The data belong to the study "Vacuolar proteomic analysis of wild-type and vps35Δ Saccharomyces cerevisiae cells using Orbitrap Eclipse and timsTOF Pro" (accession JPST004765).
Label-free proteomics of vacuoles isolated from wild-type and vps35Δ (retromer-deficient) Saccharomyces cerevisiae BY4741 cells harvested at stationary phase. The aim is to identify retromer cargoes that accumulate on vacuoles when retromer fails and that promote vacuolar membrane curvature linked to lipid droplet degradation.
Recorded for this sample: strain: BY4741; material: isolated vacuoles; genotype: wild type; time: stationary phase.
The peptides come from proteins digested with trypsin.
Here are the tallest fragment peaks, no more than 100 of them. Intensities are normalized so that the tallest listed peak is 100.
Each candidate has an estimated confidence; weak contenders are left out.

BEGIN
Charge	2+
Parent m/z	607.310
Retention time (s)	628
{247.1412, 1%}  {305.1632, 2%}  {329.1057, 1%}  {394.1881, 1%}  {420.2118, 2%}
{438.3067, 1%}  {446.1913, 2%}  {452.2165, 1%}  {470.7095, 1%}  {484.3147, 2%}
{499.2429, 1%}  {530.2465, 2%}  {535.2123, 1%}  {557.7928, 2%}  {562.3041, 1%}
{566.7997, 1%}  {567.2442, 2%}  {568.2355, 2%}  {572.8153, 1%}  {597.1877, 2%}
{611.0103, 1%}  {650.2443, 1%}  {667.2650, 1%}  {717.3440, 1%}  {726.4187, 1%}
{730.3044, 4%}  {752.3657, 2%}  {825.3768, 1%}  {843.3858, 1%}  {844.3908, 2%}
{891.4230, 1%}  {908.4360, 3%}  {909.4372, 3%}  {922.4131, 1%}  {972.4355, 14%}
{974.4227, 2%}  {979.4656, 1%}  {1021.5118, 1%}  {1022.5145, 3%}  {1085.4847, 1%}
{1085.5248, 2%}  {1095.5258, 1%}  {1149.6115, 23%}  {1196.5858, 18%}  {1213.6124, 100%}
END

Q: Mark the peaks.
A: 420.21 is y4, 567.24 is y5, 730.30 is y6, 843.39 is y7, 972.44 is y8, 1085.52 is y9, 484.31 is b4, 909.44 is b7, 825.38 is y7-H2O, 908.44 is y8-CH4SO, 891.42 is b7-H2O, 1213.61 is precursor

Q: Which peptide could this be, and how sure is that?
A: KIELYM[Oxidation]DSAK
Confidence: 99%

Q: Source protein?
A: Heat shock protein 70 homolog LHS1 (LHS1, P36016), residues 674 to 683.

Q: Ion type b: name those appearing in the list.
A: b4 and b7.